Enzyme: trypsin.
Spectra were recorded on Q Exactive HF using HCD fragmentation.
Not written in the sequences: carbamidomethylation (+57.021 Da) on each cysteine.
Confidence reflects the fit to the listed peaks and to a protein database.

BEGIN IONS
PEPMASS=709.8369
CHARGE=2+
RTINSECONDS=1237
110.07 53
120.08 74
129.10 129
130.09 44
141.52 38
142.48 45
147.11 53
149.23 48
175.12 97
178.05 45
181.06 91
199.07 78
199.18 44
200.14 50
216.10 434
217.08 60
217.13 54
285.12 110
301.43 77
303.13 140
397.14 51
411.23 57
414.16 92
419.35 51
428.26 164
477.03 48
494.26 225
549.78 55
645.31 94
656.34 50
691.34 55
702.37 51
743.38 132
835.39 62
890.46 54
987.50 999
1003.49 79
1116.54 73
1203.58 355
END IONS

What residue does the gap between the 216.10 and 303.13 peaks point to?
Gap: 87.03 | Match: serine (S) | Residue mass: 87.03

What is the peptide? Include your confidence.
SQSEPFSNNPGVR
Match probability: 99%

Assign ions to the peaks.
120.08 imm F, 175.12 y1, 199.07 b2-NH3, 216.10 b2, 217.08 int(SE), 285.12 b3-H2O, 303.13 b3, 411.23 y4-NH3, 414.16 b4-H2O, 428.26 y4, 494.26 y9 2+, 743.38 y7, 987.50 y9, 1116.54 y10, 1203.58 y11